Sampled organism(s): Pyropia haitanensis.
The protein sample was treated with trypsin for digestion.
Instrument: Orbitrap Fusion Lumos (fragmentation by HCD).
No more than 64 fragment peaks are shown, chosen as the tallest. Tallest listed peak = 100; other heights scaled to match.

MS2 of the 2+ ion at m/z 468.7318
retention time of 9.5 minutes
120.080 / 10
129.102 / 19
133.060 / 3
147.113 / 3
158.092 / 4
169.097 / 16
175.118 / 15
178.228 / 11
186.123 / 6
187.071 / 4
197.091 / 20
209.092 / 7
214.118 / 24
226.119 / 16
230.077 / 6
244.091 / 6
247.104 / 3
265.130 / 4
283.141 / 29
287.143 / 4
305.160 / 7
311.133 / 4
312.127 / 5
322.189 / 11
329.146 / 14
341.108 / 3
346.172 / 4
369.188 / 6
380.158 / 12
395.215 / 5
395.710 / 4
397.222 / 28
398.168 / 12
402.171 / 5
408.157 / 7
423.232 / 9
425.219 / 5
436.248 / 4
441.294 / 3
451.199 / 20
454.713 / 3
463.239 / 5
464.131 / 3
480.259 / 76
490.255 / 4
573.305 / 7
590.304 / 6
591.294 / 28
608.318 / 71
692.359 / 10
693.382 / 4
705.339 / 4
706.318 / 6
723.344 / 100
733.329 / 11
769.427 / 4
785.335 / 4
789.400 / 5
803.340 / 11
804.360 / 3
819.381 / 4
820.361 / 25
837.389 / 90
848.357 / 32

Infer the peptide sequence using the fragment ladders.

The precursor is at m/z 468.7318, its charge is 2+, and its neutral mass is 935.449 Da.

Here is the y series, read from the C-terminus and starting from water plus a proton (19.018):
y1 175.118: +156.100 = R
y2 322.189: +147.071 = F
y3 423.232: +101.043 = T
y4 480.259: +57.027 = G
y5 608.318: +128.059 = Q
y6 723.344: +115.026 = D
y7 837.389: +114.045 = N
The whole peptide (MH+) lies 99.07 above the last y ion, matching V

From the N-terminus, the b series, with one proton (1.007) as its origin:
b2 214.118: +213.111 = a gap that could be G + R, or N + V
b3 329.146: +115.028 = D

The matching sequence is VNDQGTFR, which has a calculated mass of 935.446 Da.

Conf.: 99%
Peak identities: 175.12 y1 | 322.19 y2 | 423.23 y3 | 480.26 y4 | 608.32 y5 | 723.34 y6 | 837.39 y7 | 214.12 b2 | 329.15 b3 | 158.09 y1-NH3 | 305.16 y2-NH3 | 590.30 y5-H2O | 591.29 y5-NH3 | 705.34 y6-H2O | 706.32 y6-NH3 | 819.38 y7-H2O | 820.36 y7-NH3 | 197.09 b2-NH3 | 311.13 b3-H2O | 186.12 a2 | 230.08 internal ND | 120.08 immonium F